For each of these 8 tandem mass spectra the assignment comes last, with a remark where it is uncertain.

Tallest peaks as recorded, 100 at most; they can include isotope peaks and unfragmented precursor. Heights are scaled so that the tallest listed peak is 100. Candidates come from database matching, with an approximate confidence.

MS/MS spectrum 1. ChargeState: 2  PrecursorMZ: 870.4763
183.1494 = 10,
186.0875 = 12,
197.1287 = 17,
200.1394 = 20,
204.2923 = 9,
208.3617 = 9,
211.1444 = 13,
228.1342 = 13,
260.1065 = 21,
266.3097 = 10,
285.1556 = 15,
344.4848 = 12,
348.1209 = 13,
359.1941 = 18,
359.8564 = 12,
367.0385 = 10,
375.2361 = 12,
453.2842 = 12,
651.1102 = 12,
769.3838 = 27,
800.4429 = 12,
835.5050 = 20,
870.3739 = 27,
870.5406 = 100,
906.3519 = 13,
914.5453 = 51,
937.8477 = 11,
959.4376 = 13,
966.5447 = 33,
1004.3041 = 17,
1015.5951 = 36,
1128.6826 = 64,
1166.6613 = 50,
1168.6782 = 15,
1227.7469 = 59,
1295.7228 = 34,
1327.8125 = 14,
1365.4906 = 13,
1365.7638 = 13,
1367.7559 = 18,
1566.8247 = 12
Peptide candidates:
#1 GMALAQSLMFSLITVR as its M+2 isotope	90%
Intensity explained: 17%
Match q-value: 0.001
Fragment assignments: [(375.24, "y(3)"), (835.51, "y(7)"), (966.54, "y(8)"), (1166.66, "y(10)"), (1365.76, "y(12)"), (260.11, "b(3)")]

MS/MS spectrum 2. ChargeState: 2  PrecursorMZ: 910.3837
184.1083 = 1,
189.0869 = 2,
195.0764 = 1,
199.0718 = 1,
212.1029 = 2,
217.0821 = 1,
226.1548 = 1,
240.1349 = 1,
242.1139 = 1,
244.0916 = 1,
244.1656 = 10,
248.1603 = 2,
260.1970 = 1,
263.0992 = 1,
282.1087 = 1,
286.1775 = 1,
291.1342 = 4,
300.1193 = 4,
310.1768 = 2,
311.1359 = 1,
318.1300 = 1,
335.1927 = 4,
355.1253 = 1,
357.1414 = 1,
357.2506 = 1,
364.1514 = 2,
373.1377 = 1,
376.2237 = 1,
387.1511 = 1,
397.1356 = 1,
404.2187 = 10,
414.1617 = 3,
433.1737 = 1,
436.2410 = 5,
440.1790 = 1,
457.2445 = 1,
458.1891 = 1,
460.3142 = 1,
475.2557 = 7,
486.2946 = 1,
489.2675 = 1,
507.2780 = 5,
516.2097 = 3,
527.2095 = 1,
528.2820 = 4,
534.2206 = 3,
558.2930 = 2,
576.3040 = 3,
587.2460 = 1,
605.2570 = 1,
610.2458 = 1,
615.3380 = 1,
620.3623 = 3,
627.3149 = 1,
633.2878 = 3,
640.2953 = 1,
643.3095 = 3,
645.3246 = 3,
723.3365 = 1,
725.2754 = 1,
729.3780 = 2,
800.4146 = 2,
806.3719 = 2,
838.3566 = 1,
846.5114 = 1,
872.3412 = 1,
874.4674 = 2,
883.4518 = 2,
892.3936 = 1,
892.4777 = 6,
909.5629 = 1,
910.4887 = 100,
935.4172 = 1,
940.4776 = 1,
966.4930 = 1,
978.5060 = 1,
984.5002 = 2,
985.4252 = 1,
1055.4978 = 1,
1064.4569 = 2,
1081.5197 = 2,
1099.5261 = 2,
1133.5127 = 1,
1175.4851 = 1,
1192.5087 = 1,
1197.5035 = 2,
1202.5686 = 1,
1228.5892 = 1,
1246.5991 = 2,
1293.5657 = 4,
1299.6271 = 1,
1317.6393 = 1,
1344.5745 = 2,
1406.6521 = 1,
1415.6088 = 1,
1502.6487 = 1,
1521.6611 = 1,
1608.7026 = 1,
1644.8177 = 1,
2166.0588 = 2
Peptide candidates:
#1 TSESAFDTT[Phospho]ANEEIPK	95%
Intensity explained: 16%
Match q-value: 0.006
Fragment assignments: [(244.17, "y(2)"), (357.25, "y(3)"), (486.29, "y(4)"), (615.34, "y(5)"), (729.38, "y(6)"), (800.41, "y(7)"), (1197.50, "y(10)"), (1344.57, "y(11)"), (1415.61, "y(12)"), (1502.65, "y(13)"), (189.09, "b(2)"), (318.13, "b(3)"), (226.15, "y(2)-18"), (883.45, "y(8)-98"), (984.50, "y(9)-98"), (1064.46, "y(9)-18"), (1099.53, "y(10)-98"), (1246.60, "y(11)-98"), (1317.64, "y(12)-98"), (300.12, "b(3)-18"), (387.15, "b(4)-18"), (458.19, "b(5)-18"), (605.26, "b(6)-18"), (355.13, "int NEE-18"), (364.15, "int FDT"), (373.14, "int NEE")]

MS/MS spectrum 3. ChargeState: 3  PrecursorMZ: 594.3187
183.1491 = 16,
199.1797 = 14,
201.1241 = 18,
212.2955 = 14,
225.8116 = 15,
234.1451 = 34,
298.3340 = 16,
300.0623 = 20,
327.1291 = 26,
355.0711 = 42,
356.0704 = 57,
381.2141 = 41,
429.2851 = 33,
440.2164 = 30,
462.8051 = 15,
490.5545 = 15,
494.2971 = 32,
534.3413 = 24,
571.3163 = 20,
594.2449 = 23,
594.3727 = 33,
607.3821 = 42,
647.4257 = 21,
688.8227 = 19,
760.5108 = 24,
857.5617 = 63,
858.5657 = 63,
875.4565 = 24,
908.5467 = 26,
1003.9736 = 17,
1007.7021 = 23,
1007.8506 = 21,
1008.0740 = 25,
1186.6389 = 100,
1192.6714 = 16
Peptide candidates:
#1 EQSLLDDASTLLLFSK as its M+1 isotope	90%
Intensity explained: 23%
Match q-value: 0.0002
Fragment assignments: [(234.15, "y(2)"), (381.21, "y(3)"), (494.30, "y(4)"), (607.38, "y(5)"), (908.55, "y(8)"), (327.13, "b(3)-18"), (440.22, "b(4)-18")]

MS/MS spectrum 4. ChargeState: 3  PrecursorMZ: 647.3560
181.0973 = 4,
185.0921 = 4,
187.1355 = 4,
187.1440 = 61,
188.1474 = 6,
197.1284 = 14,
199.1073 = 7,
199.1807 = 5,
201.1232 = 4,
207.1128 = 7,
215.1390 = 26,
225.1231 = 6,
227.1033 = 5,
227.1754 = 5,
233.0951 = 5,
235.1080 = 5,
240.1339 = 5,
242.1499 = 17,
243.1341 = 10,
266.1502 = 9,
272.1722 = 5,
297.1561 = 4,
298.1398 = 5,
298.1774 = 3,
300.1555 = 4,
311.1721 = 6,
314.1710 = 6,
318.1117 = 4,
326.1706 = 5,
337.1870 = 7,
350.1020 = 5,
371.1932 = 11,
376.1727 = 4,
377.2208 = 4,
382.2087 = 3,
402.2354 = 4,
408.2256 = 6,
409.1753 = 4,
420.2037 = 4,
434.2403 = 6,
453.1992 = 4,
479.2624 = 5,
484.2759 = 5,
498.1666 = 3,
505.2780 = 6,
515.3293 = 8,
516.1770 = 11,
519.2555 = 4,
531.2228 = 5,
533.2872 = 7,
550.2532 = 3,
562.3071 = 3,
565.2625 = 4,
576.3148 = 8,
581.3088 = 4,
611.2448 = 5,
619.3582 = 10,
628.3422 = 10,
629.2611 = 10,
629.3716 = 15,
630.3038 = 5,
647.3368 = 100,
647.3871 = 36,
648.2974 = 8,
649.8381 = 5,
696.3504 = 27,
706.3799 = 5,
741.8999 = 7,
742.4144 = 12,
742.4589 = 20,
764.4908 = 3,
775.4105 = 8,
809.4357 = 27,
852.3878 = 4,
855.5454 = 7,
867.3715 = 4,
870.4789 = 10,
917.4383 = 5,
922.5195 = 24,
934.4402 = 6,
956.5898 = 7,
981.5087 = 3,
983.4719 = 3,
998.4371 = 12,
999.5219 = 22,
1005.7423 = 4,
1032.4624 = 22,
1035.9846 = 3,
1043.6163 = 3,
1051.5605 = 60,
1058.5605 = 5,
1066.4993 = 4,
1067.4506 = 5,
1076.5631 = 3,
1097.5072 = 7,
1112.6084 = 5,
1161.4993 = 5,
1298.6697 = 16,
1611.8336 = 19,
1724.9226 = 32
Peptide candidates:
#1 TIPVEQNNSTIINQLVR as its M+1 isotope	60%
#2 TIPVEQN[Deamidated]NSTIINQLVR	10%
#3 TIPVEQNN[Deamidated]STIINQLVR	10%
Fragment assignments, assuming the first: [(515.33, "y(4)"), (629.37, "y(5)"), (742.46, "y(6)"), (855.55, "y(7)"), (956.59, "y(8)"), (1043.62, "y(9)"), (1724.92, "y(15)"), (215.14, "b(2)"), (983.47, "b(9)"), (197.13, "b(2)-18"), (1066.50, "b(10)-18"), (187.14, "a(2)"), (326.17, "int PVE"), (188.15, "a(2) M+1")]

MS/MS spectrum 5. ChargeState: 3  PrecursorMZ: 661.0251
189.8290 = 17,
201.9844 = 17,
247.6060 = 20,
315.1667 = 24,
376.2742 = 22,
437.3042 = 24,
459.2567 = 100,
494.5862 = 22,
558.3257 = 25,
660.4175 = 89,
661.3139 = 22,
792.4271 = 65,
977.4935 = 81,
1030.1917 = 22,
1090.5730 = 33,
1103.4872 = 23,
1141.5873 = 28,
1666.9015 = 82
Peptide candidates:
#1 NSIVEALIDIVSFVPQSK and a sodium ion in place of a proton (+21.982 Da), position not fixed by the fragments	40%
Fragment assignments: [(459.26, "y(4)"), (558.33, "y(5)"), (792.43, "y(7)"), (1141.59, "y(10)"), (1666.90, "y(15)"), (315.17, "b(3)"), (977.49, "b(9)"), (1090.57, "b(10)")]

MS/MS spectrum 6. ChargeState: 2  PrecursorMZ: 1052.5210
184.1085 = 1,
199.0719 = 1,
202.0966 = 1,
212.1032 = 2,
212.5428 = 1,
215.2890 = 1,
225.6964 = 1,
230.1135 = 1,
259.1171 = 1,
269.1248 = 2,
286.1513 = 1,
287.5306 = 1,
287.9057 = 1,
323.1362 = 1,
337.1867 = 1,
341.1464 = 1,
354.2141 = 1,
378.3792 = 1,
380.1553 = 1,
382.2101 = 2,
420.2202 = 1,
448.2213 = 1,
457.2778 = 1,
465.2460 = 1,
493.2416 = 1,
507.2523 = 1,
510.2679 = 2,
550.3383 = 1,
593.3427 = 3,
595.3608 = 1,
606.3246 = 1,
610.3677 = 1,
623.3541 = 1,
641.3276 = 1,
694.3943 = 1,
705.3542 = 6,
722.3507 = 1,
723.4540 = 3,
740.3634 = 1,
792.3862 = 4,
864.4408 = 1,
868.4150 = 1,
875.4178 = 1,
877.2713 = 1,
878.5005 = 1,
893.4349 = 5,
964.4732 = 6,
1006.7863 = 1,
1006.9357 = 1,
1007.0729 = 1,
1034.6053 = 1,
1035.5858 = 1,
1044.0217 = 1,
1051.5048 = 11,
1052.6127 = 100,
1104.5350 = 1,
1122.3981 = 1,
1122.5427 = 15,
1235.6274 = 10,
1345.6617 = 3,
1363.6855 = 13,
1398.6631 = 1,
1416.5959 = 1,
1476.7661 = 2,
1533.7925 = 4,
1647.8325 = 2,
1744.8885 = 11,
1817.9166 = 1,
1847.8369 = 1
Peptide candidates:
#1 AASEPNGLQLASATSPTSSSAR as its M+1 isotope	99%
Intensity explained: 40%
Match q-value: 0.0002
Fragment assignments: [(420.22, "y(4)"), (507.25, "y(5)"), (705.35, "y(7)"), (792.39, "y(8)"), (893.43, "y(9)"), (964.47, "y(10)"), (1122.54, "y(12)"), (1235.63, "y(13)"), (1363.69, "y(14)"), (1476.77, "y(15)"), (1533.79, "y(16)"), (1647.83, "y(17)"), (1744.89, "y(18)"), (230.11, "b(3)"), (740.36, "b(8)"), (868.42, "b(9)"), (875.42, "y(9)-18"), (1104.54, "y(12)-18"), (1345.66, "y(14)-18"), (864.44, "y(18)-17^2"), (212.10, "b(3)-18"), (341.15, "b(4)-18"), (722.35, "b(8)-18"), (269.12, "int PNG"), (382.21, "int PNGL"), (510.27, "int PNGLQ"), (623.35, "int PNGLQL")]

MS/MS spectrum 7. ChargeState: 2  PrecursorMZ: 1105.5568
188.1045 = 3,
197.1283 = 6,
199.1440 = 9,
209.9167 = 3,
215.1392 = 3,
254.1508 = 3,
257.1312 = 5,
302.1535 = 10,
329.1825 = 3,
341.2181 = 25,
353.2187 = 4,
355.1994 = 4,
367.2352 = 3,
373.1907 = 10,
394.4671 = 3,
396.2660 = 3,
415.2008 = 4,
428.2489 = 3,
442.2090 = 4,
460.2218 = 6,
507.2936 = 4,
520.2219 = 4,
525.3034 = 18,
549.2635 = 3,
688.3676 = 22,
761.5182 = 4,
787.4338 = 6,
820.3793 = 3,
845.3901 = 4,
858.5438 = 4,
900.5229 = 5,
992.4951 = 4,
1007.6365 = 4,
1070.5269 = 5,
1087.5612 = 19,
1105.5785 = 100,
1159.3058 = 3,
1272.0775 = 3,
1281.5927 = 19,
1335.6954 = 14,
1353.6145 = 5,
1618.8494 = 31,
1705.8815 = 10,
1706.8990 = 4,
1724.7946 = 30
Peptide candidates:
#1 GLMAMSPSVANSYLVYPSPPK as its M+1 isotope	99%
Intensity explained: 37%
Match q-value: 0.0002
Fragment assignments: [(341.22, "y(3)"), (428.25, "y(4)"), (525.30, "y(5)"), (688.37, "y(6)"), (787.43, "y(7)"), (900.52, "y(8)"), (1335.70, "y(12)"), (1618.85, "y(15)"), (1705.88, "y(16)"), (302.15, "b(3)"), (373.19, "b(4)"), (507.29, "y(5)-18"), (355.20, "int PSVA"), (1706.90, "y(16) M+1")]

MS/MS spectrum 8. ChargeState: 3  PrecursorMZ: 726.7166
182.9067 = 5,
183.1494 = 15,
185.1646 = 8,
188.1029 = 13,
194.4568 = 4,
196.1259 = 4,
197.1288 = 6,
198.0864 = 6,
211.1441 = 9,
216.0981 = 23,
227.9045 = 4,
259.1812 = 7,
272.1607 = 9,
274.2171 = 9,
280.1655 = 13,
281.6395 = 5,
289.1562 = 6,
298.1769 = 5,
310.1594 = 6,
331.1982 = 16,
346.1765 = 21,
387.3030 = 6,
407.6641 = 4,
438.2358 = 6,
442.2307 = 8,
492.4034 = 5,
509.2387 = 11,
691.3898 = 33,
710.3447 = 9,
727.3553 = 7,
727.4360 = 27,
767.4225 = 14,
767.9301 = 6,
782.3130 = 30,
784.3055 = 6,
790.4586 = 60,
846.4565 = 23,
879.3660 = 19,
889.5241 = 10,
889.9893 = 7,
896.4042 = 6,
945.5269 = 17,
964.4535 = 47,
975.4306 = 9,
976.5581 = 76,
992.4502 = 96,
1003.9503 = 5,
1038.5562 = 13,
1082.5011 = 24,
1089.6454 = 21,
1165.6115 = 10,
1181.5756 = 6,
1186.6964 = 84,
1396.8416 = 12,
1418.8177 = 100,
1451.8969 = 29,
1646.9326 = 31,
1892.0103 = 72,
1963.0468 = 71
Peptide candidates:
#1 NTANMIDPLPLSVVQQFIR with a sodium ion in place of a proton (+21.982 Da) (unlocalised)	90%
Fragment assignments: [(691.39, "y(5)"), (790.46, "y(6)"), (889.52, "y(7)"), (976.56, "y(8)"), (1089.65, "y(9)"), (1186.70, "y(10)"), (1396.84, "y(12)"), (767.42, "y(13)^2"), (1646.93, "y(14)"), (1892.01, "y(16)"), (1963.05, "y(17)"), (216.10, "b(2)"), (782.31, "b(7)"), (879.37, "b(8)"), (992.45, "b(9)"), (198.09, "b(2)-18"), (975.43, "b(9)-17"), (188.10, "a(2)"), (964.45, "a(9)"), (183.15, "int PL-28"), (211.14, "int PL"), (280.17, "int PLS-18"), (298.18, "int PLS"), (767.93, "y(13)^2 M+1")]

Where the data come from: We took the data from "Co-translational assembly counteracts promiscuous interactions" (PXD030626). Organism of origin: Saccharomyces cerevisiae. The study asks whether structural motifs in yeast nucleoporins drive co-translational assembly of nuclear pore subcomplexes. Quantitative mass spectrometry of StrepII-tagged Nsp1 pull-downs compared complex composition between Nup57 wild-type and Nup57 mutant strains (alpha-beta domain deletion and CCS1 chimeras with Nup82). Enzymatic digestion was performed using trypsin. Acquisition instrument: Orbitrap Fusion Lumos. The software merged each recognised isotope cluster into one peak at charge 1.